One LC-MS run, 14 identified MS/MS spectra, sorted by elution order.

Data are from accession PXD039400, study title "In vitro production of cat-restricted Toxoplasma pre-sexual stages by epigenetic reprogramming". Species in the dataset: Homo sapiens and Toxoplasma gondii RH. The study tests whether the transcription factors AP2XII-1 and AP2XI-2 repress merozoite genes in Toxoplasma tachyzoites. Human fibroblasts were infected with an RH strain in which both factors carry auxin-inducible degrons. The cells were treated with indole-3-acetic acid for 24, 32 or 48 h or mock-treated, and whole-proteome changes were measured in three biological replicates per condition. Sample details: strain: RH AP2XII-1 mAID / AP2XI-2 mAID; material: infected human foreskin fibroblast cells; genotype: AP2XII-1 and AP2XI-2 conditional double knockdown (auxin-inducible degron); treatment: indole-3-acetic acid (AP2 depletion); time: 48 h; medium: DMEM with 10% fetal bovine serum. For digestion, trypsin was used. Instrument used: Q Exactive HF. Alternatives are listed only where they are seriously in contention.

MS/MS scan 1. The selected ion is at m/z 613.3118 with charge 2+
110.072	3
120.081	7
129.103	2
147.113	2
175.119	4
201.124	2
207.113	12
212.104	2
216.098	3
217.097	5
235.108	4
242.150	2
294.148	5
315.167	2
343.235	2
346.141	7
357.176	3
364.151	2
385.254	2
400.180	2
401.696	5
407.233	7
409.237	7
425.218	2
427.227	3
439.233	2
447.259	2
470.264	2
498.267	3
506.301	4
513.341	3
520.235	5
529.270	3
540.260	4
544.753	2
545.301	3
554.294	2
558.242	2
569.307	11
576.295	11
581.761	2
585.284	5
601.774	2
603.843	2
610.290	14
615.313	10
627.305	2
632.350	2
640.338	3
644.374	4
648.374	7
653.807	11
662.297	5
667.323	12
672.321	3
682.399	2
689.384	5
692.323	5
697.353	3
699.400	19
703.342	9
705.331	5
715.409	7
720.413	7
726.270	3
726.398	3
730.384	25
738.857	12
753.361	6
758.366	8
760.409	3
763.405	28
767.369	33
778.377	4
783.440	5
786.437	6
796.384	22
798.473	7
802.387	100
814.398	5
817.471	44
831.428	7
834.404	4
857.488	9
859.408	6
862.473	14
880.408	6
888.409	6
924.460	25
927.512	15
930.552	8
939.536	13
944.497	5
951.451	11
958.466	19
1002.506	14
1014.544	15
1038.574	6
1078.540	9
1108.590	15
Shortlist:
#1 FSEVDAAVIM[Oxidation]K - 90%
Modified residues: oxidation on M10; Calculated mass: 1224.6060 Da; Mass error: +2.5 ppm; Order not shown by the fragments: none
Peak identities: 120.081 [F immonium]; 129.103 [y1-H2O]; 147.113 [y1]; 207.113 [a2]; 217.097 [b2-H2O]; 235.108 [b2]; 294.148 [y2]; 343.235 [y3-CH4SO]; 346.141 [b3-H2O]; 364.151 [b3]; 407.233 [y3]; 506.301 [y4]; 513.341 [y5-CH4SO]; 648.374 [y6]; 699.400 [y7-CH4SO]; 763.405 [y7]; 798.473 [y8-CH4SO]; 862.473 [y8]; 927.512 [y9-CH4SO]; 1014.544 [y10-CH4SO]; 1078.540 [y10]
Likely interfering peptide: AASDIAM[Oxidation]TELPPTHPIR (3+), giving 175.119 [y1]; 385.254 [y3]; 720.413 [y6]; 817.471 [y7]; 930.552 [y8]

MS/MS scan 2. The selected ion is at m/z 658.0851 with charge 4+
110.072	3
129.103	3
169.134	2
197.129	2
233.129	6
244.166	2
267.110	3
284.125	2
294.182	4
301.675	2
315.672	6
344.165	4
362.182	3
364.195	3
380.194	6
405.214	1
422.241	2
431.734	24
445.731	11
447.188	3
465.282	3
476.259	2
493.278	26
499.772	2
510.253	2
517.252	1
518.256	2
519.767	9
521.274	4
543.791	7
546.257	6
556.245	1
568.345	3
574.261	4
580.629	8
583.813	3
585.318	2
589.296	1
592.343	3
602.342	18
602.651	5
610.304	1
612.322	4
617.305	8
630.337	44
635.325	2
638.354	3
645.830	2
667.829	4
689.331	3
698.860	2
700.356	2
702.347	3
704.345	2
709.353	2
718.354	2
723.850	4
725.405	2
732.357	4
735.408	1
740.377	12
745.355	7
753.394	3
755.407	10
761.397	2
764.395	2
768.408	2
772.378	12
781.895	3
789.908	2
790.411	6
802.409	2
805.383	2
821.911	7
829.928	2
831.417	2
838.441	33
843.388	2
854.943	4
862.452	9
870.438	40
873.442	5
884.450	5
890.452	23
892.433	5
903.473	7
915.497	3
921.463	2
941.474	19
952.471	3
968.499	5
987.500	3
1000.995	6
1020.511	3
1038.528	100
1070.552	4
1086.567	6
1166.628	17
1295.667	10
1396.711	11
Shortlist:
#1 HELLHPYPVM[Oxidation]TEKPGEYVAQFK - 99%
Modified residues: oxidation on M10; Calculated mass: 2628.3046 Da; Mass error: +2.5 ppm; Order not shown by the fragments: V18-A19, F21-K22
Peak identities: 110.072 [H immonium]; 129.103 [y1-H2O]; 169.134 [internal-PV-CO]; 197.129 [internal-PV]; 267.110 [b2]; 284.125 [internal-PGE]; 294.182 [y2]; 315.672 [b5^2]; 344.165 [internal-PVM[Oxidation]]; 362.182 [b3-H2O]; 364.195 [b6^2]; 380.194 [b3]; 405.214 [y3-NH3]; 422.241 [y3]; 445.731 [b7^2]; 447.188 [internal-PGEY]; 465.282 [a4]; 493.278 [b4]; 519.767 [y9^2]; 543.791 [b9^2]; 546.257 [internal-PGEYV]; 580.629 [y15^3]; 583.813 [y10^2]; 592.343 [y5]; 602.342 [a5]; 612.322 [b5-H2O]; 617.305 [b10^2]; 630.337 [b5]; 667.829 [b11^2]; 698.860 [y12^2]; 702.347 [internal-PVM[Oxidation]TEK]; 732.357 [b12^2]; 740.377 [y13-CH4SO^2]; 755.407 [y6]; 772.378 [y13^2]; 789.908 [y14-CH4SO^2]; 821.911 [y14^2]; 831.417 [y21^3]; 838.441 [y15-CH4SO^2]; 870.438 [y15^2]; 873.442 [b15^2]; 884.450 [y7]; 890.452 [b7]; 941.474 [y8]; 987.500 [b8]; 1020.511 [y9-H2O]; 1038.528 [y9]; 1086.567 [b9]; 1166.628 [y10]; 1295.667 [y11]; 1396.711 [y12]

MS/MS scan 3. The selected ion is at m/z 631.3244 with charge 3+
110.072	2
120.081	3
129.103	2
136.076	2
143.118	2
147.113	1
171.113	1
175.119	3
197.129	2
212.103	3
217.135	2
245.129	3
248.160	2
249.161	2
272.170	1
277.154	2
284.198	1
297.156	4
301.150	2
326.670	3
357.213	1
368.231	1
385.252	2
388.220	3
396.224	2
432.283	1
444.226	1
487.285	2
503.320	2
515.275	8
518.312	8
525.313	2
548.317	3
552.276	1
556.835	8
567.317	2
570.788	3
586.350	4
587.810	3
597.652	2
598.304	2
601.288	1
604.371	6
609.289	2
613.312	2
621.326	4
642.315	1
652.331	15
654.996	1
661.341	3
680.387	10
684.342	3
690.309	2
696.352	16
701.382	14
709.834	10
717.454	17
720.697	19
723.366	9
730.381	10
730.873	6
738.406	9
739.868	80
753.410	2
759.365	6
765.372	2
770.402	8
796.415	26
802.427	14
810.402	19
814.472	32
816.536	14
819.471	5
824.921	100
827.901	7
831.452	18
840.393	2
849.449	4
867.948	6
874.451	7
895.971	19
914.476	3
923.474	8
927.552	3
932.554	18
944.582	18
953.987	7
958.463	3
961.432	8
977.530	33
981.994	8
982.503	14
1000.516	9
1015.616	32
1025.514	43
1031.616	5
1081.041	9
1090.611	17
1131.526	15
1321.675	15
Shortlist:
#1 SGVGISSMGVMRPDLVMR - 90%
Modified residues: none; Calculated mass: 1890.9478 Da; Mass error: +1.9 ppm; Order not shown by the fragments: S1-G2, S7-D14, L15-M17
Peak identities: 175.119 [y1]; 301.150 [b4]; 357.213 [internal-VGIS]; 396.224 [b5-H2O]; 518.312 [y4]; 696.352 [y12^2]; 730.873 [y13-H2O^2]; 739.868 [y13^2]; 796.415 [y14^2]; 824.921 [y15^2]; 874.451 [y16^2]; 1000.516 [y8-NH3]
Likely interfering peptide: FPAQVLTAALTK (2+), giving 147.113 [y1]; 245.129 [b2]; 248.160 [y2]; 432.283 [y4]; 444.226 [b4]; 503.320 [y5]; 604.371 [y6]; 717.454 [y7]; 944.582 [y9]; 1015.616 [y10]

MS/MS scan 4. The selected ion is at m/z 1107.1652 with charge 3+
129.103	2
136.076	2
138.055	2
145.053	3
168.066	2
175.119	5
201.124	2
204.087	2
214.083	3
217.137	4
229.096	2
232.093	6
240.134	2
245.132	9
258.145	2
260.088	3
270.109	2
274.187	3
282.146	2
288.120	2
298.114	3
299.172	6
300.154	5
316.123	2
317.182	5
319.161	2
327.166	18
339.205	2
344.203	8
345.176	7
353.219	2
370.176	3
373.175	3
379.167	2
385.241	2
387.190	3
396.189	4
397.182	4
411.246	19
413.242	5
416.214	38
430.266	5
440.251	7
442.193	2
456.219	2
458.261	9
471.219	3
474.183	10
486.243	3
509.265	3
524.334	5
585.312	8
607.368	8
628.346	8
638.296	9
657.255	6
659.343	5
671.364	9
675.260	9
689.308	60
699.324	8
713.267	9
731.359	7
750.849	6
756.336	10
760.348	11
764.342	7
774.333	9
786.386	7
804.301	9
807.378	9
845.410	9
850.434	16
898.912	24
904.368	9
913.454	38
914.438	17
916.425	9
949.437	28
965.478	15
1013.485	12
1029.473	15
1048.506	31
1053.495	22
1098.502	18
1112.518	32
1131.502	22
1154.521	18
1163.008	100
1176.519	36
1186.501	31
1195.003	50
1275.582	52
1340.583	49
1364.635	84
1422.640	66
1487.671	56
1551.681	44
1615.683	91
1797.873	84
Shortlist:
#1 SGSLLSGDLTPSSSDNSVEFYM[Oxidation]DQDM[Oxidation]IHVR - 90%
Modified residues: oxidation on M22 and oxidation on M26; Calculated mass: 3318.4657 Da; Mass error: +2.4 ppm; Order not shown by the fragments: S1-S3, S6-T10, P11-V18, E19-Y21
Peak identities: 136.076 [Y immonium]; 175.119 [y1]; 214.083 [b3-H2O]; 232.093 [b3]; 240.134 [internal-GSL-H2O]; 258.145 [internal-GSL]; 260.088 [internal-SGD]; 274.187 [y2]; 317.182 [a4]; 327.166 [b4-H2O]; 345.176 [b4]; 411.246 [y3]; 430.266 [a5]; 440.251 [b5-H2O]; 458.261 [b5]; 474.183 [internal-PSSSD]; 524.334 [y4]; 607.368 [y5-CH4SO]; 671.364 [y5]; 699.324 [b8-H2O]; 786.386 [y6]; 913.454 [b10-H2O]; 914.438 [y7]; 965.478 [y8-CH4SO]; 1029.473 [y8]; 1112.518 [y9-CH4SO]; 1163.008 [y20-CH4SO^2]; 1176.519 [y9]; 1186.501 [y20-NH3^2]; 1195.003 [y20^2]; 1275.582 [y10-CH4SO]; 1422.640 [y11-CH4SO]; 1551.681 [y12-CH4SO]; 1615.683 [y12]

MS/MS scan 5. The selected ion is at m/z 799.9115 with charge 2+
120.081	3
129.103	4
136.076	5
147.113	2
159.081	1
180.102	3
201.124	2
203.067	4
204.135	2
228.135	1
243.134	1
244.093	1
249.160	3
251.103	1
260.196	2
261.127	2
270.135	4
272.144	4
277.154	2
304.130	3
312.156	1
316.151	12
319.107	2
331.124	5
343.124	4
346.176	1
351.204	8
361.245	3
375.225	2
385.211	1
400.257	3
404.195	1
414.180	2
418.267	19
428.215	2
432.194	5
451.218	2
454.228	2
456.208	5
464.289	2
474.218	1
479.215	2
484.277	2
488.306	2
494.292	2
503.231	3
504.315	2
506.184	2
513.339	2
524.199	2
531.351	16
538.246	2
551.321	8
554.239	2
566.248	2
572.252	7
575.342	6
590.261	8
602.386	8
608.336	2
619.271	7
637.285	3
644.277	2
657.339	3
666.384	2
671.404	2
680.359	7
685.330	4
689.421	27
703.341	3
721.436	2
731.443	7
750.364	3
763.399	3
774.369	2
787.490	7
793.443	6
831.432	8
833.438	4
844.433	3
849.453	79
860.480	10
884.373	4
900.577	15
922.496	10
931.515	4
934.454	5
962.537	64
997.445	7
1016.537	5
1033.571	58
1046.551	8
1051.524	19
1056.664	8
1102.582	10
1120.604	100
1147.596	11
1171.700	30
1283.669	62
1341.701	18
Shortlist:
#1 SDIYSAIC[Carbamidomethyl]SAIGTLK - 99%
Modified residues: carbamidomethylation on C8; Calculated mass: 1597.8022 Da; Mass error: +3.9 ppm; Order not shown by the fragments: S1-D2
Peak identities: 129.103 [y1-H2O]; 136.076 [Y immonium]; 147.113 [y1]; 203.067 [b2]; 249.160 [internal-IY-CO]; 251.103 [internal-YS]; 260.196 [y2]; 277.154 [internal-IY]; 316.151 [b3]; 319.107 [internal-C[Carbamidomethyl]SA]; 361.245 [y3]; 400.257 [y4-H2O]; 418.267 [y4]; 432.194 [internal-SAIC[Carbamidomethyl]]; 451.218 [a4]; 479.215 [b4]; 513.339 [y5-H2O]; 531.351 [y5]; 566.248 [b5]; 602.386 [y6]; 619.271 [b6-H2O]; 637.285 [b6]; 671.404 [y7-H2O]; 689.421 [y7]; 750.364 [b7]; 849.453 [y8]; 962.537 [y9]; 1033.571 [y10]; 1120.604 [y11]; 1283.669 [y12]
Likely interfering peptide: KVYIGGIEADTTTEELESIFGK (3+), giving 204.135 [y2]; 351.204 [y3]; 464.289 [y4]; 551.321 [y5]; 680.359 [y6]; 731.443 [b7]; 793.443 [y7]; 922.496 [y8]; 1046.551 [b10]; 1147.596 [b11]

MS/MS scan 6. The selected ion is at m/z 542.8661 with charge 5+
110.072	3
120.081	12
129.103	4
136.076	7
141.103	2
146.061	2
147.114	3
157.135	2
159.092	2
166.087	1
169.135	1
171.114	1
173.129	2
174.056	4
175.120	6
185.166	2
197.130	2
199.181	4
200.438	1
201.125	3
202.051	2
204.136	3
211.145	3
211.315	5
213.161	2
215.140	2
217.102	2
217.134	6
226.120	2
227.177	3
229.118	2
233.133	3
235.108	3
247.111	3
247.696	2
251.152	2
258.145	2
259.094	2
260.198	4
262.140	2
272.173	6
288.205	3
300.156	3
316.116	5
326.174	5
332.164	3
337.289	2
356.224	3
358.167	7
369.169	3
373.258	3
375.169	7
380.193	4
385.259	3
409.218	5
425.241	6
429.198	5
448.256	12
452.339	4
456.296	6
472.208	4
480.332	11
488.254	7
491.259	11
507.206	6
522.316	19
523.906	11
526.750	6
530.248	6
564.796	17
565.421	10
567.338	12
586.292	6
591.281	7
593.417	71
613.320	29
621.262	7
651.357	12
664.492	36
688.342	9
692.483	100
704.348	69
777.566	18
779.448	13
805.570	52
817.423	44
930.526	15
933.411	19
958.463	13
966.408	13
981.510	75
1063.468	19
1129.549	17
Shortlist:
#1 FDGDLTHFFEYIPFSDKEHLPR - 90%
Modified residues: none; Calculated mass: 2709.2864 Da; Mass error: +2.9 ppm; Order not shown by the fragments: F1-F8, F9-I12, S15-D16
Peak identities: 110.072 [H immonium]; 120.081 [F immonium]; 136.076 [Y immonium]; 175.120 [y1]; 235.108 [a2]; 272.173 [y2]; 332.164 [internal-PFS]; 380.193 [internal-EHL]; 385.259 [y3]; 409.218 [y10^3]; 491.259 [y8^2]; 522.316 [y4]; 564.796 [y9^2]; 613.320 [y10^2]; 651.357 [y5]; 779.448 [y6]; 933.411 [b8]; 981.510 [y8]
Likely interfering peptide: RIPLLVILGEEELK (3+), giving 147.114 [y1]; 260.198 [y2]; 480.332 [b4]; 593.417 [b5]; 692.483 [b6]; 704.348 [y6]; 805.570 [b7]

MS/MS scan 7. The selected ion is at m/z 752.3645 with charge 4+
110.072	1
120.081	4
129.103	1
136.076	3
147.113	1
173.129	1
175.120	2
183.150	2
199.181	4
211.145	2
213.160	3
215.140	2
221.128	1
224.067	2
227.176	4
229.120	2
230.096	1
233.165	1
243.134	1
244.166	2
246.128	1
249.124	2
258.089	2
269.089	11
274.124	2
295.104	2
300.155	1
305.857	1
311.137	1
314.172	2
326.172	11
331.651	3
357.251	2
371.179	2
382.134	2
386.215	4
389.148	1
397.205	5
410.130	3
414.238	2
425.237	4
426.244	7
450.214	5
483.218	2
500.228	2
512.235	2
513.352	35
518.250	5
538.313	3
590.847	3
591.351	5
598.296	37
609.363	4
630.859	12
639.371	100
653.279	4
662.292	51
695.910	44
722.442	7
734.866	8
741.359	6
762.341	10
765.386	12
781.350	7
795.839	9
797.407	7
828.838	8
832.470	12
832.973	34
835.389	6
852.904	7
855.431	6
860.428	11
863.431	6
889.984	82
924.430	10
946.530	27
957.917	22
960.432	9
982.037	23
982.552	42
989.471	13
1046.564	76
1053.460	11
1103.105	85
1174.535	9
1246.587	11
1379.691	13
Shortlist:
#1 ILAPLDVPC[Carbamidomethyl]LFIYGEHDEYVPDM[Oxidation]QR - 90%
Modified residues: carbamidomethylation on C9 and oxidation on M23; Calculated mass: 3005.4303 Da; Mass error: -0.5 ppm; Order not shown by the fragments: A3-V7, P8-L10, F11-E15, H16-D17, Y19-V20, P21-D22, M23-Q24
Peak identities: 110.072 [H immonium]; 120.081 [F immonium]; 136.076 [Y immonium]; 175.120 [y1]; 199.181 [a2]; 227.176 [b2]; 331.651 [y5^2]; 386.215 [y3-CH4SO]; 450.214 [y3]; 598.296 [y5-CH4SO]; 653.279 [y10^2]; 662.292 [y5]; 722.442 [b7]; 762.341 [y18^3]; 860.428 [y7-CH4SO]; 924.430 [y7]; 957.917 [y15^2]; 989.471 [y8-CH4SO]; 1053.460 [y8]

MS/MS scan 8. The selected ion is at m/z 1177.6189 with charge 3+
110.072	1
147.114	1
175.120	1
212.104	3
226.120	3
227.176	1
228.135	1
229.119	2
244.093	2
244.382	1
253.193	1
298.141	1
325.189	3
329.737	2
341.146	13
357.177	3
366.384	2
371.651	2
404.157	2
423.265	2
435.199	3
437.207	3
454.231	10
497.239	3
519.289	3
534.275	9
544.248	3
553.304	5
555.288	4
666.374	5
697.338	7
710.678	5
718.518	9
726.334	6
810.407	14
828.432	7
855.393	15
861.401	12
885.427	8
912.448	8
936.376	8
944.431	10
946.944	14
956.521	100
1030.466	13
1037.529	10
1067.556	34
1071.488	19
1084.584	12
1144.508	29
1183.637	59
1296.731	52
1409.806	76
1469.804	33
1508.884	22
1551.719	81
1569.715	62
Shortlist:
#1 EAPAGASFFHEPNLTPNELVILVQPHEAVYLK - 90%
Modified residues: none; Calculated mass: 3529.8246 Da; Mass error: +2.9 ppm; Order not shown by the fragments: E1-P3, A4-A6, S7-E11, P12-T15, P16-L19, P25-V29, Y30-L31
Peak identities: 110.072 [H immonium]; 147.114 [y1]; 212.104 [internal-PN]; 226.120 [internal-QP]; 227.176 [internal-IL]; 228.135 [internal-NL]; 244.093 [internal-NE]; 298.141 [b3]; 325.189 [internal-PNL]; 341.146 [internal-EPN]; 357.177 [internal-NEL]; 423.265 [y3]; 435.199 [internal-PHEA]; 454.231 [internal-EPNL]; 497.239 [b6]; 534.275 [y9-NH3^2]; 726.334 [b14-NH3^2]; 946.944 [b18-NH3^2]; 956.521 [y8]; 1067.556 [y9-NH3]; 1084.584 [y9]; 1144.508 [b11]; 1183.637 [y10]; 1296.731 [y11]; 1409.806 [y12]; 1508.884 [y13]; 1551.719 [b15-H2O]; 1569.715 [b15]

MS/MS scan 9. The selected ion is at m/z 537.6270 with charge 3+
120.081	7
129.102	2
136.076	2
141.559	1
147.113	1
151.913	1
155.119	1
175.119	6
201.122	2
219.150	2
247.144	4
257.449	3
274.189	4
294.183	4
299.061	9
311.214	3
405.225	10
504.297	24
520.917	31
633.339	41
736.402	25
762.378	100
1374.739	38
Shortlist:
#1 DKFVVFLEEVMVR - 99%
Modified residues: none; Calculated mass: 1609.8538 Da; Mass error: +3.3 ppm; Order not shown by the fragments: D1-F6
Peak identities: 120.081 [F immonium]; 175.119 [y1]; 219.150 [internal-FV-CO]; 247.144 [internal-FV]; 274.189 [y2]; 405.225 [y3]; 504.297 [y4]; 633.339 [y5]; 736.402 [b6]; 762.378 [y6]

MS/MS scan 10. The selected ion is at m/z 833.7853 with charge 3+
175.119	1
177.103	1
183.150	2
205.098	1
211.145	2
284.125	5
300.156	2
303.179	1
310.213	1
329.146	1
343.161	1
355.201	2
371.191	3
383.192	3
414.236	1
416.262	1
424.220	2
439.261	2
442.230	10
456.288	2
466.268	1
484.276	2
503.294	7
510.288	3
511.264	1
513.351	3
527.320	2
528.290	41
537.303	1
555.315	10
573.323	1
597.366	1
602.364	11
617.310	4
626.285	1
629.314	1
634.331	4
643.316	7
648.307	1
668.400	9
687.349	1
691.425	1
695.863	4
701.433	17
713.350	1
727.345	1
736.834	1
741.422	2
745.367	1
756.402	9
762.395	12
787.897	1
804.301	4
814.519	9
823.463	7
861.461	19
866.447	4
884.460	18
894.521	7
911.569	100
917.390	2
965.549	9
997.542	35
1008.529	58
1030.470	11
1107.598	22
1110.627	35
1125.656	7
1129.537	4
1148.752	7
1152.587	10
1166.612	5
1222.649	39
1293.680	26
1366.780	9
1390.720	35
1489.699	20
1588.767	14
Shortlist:
#1 SATTVLLHAAM[Oxidation]FDDVPLVVSLAGR - 99%
Modified residues: oxidation on M11; Calculated mass: 2498.3203 Da; Mass error: +5.5 ppm; Order not shown by the fragments: S1-L6, L7-H8, M11-D13, A22-G23
Peak identities: 175.119 [y1]; 303.179 [y3]; 310.213 [internal-VPL]; 343.161 [b4-H2O]; 416.262 [y4]; 442.230 [b5-H2O]; 456.288 [y9^2]; 503.294 [y5]; 555.315 [b6-H2O]; 573.323 [b6]; 602.364 [y6]; 668.400 [b7-H2O]; 701.433 [y7]; 814.519 [y8]; 823.463 [b8]; 911.569 [y9]; 965.549 [b10]; 1125.656 [y11]; 1489.699 [b14]; 1588.767 [b15]
Likely interfering peptide: DALAALLLQLDPQQR (2+), giving 300.156 [b3]; 371.191 [b4]; 528.290 [y4]; 643.316 [y5]; 756.402 [y6]; 884.460 [y7]; 997.542 [y8]; 1110.627 [y9]

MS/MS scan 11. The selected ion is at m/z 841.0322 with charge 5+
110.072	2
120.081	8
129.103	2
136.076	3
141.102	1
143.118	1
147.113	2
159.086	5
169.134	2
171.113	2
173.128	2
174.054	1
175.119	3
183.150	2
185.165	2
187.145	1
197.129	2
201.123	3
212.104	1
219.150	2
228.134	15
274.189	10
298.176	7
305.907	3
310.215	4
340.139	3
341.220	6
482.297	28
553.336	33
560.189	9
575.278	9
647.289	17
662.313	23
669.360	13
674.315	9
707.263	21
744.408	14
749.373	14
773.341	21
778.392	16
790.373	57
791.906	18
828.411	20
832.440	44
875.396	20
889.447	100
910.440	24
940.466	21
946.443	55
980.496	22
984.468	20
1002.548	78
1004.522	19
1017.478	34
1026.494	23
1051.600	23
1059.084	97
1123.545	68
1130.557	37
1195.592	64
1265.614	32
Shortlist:
#1 VQLPVIGEKDKHDILNFGIPMGC[Carbamidomethyl]NFIAASFVQSADDVR - 90%
Modified residues: carbamidomethylation on C23; Calculated mass: 4200.1136 Da; Mass error: +2.6 ppm; Order not shown by the fragments: V1-Q2, P4-G18, P20-I26, S29-F30, A34-D36
Peak identities: 110.072 [H immonium]; 120.081 [F immonium]; 143.118 [internal-IG-CO]; 169.134 [internal-PV-CO]; 171.113 [internal-IG]; 175.119 [y1]; 197.129 [internal-PV]; 228.134 [b2]; 274.189 [y2]; 310.215 [internal-LPV]; 341.220 [b3]; 575.278 [y5]; 662.313 [y6]; 707.263 [internal-PMGC[Carbamidomethyl]NF]; 773.341 [y7-NH3]; 790.373 [y7]; 889.447 [y8]; 1002.548 [b18^2]; 1059.084 [b19^2]; 1123.545 [y10]; 1265.614 [y12]

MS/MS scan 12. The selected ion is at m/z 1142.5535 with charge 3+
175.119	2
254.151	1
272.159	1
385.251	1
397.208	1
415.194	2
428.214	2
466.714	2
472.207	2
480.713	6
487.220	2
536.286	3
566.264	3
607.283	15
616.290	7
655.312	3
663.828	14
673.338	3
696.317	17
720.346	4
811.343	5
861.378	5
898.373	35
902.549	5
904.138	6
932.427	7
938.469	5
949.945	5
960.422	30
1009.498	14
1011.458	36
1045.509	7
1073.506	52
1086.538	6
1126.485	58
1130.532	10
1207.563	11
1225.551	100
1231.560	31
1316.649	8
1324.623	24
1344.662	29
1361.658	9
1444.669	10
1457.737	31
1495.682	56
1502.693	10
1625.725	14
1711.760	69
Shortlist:
#1 REEGQM[Oxidation]NVIGTLLGTVSEGNVVDISDC[Carbamidomethyl]FVDR - 99%
Modified residues: oxidation on M6 and carbamidomethylation on C27; Calculated mass: 3424.6239 Da; Mass error: +4.3 ppm; Order not shown by the fragments: R1-E3, G4-V8, G14-V16, S17-E18, G19-N20, F28-D30
Peak identities: 175.119 [y1]; 254.151 [internal-IGT-H2O]; 272.159 [internal-IGT]; 415.194 [b3]; 428.214 [internal-NVVD]; 480.713 [b8^2]; 536.286 [y4]; 607.283 [b11-H2O^2]; 616.290 [b11^2]; 663.828 [b12-H2O^2]; 696.317 [y5]; 811.343 [y6]; 898.373 [y7]; 932.427 [a8]; 960.422 [b8]; 1011.458 [y8]; 1045.509 [a9]; 1073.506 [b9]; 1126.485 [y9]; 1130.532 [b10]; 1225.551 [y10]; 1324.623 [y11]; 1344.662 [b12]; 1457.737 [b13]; 1495.682 [y13]; 1711.760 [y15]

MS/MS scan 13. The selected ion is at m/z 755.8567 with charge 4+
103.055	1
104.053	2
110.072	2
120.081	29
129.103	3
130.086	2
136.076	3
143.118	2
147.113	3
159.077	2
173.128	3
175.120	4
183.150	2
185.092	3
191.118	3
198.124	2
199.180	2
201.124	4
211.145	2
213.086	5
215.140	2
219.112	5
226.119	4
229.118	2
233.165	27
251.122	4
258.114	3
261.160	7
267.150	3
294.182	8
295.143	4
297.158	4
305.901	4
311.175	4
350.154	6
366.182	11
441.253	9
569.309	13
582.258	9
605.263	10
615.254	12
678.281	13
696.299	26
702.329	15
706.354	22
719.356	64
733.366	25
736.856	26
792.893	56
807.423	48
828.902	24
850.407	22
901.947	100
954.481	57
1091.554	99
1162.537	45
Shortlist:
#1 FIPDPQGSNMMFAFFAQHFTHQFFK - 99%
Modified residues: none; Calculated mass: 3019.3938 Da; Mass error: +1.3 ppm; Order not shown by the fragments: F1-I2, P3-M11, F12-A13, F15-Q17
Peak identities: 104.053 [M immonium]; 110.072 [H immonium]; 120.081 [F immonium]; 129.103 [y1-H2O]; 130.086 [y1-NH3]; 147.113 [y1]; 183.150 [internal-IP-CO]; 185.092 [internal-PD-CO]; 191.118 [internal-FA-CO]; 198.124 [internal-PQ-CO]; 211.145 [internal-IP]; 213.086 [internal-PD]; 219.112 [internal-FA]; 226.119 [internal-PQ]; 233.165 [a2]; 261.160 [b2]; 267.150 [internal-FF-CO]; 294.182 [y2]; 295.143 [internal-FF]; 350.154 [internal-MFA]; 366.182 [internal-FAF]; 441.253 [y3]; 569.309 [y4]; 615.254 [internal-PQGSNM]; 706.354 [y5]; 719.356 [y11^2]; 792.893 [y12^2]; 807.423 [y6]; 901.947 [y14^2]; 954.481 [y7]; 1091.554 [y8]

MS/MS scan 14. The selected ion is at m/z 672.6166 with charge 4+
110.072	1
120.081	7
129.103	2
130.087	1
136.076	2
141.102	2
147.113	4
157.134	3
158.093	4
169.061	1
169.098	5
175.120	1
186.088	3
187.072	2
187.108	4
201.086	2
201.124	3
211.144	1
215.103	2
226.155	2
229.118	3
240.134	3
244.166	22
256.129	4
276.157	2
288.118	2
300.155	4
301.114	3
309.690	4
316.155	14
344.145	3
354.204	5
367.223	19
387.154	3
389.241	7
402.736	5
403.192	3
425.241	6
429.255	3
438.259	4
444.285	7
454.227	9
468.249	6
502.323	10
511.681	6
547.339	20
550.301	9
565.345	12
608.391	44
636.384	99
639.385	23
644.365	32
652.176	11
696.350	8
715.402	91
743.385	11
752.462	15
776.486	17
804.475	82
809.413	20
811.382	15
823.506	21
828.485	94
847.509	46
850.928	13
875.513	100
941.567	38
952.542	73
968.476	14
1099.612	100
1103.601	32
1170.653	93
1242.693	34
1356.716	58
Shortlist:
#1 RPPLTAPAALDVEDAAFEALHLLEK - 99%
Modified residues: none; Calculated mass: 2686.4330 Da; Mass error: +1.6 ppm; Order not shown by the fragments: R1-T5, L10-D11, D14-A15
Peak identities: 110.072 [H immonium]; 120.081 [F immonium]; 129.103 [y1-H2O]; 130.087 [y1-NH3]; 141.102 [internal-AP-CO]; 147.113 [y1]; 169.098 [internal-AP]; 187.072 [internal-DA]; 187.108 [internal-DV-CO]; 201.086 [internal-EA]; 201.124 [internal-LD-CO]; 211.144 [internal-PL]; 215.103 [internal-DV]; 229.118 [internal-LD]; 240.134 [internal-APA]; 276.157 [y2]; 300.155 [internal-ALD]; 309.690 [b6-H2O^2]; 344.145 [internal-DVE]; 367.223 [b7^2]; 387.154 [internal-EDAA]; 389.241 [y3]; 402.736 [b8^2]; 429.255 [b9-H2O^2]; 438.259 [b9^2]; 502.323 [y4]; 547.339 [b5-H2O]; 550.301 [y9^2]; 565.345 [b5]; 608.391 [a6]; 636.384 [b6]; 639.385 [y5]; 743.385 [y13^2]; 752.462 [y6]; 804.475 [b8]; 823.506 [y7]; 875.513 [b9]; 952.542 [y8]; 968.476 [b19^2]; 1099.612 [y9]; 1103.601 [b11]; 1170.653 [y10]; 1356.716 [y12]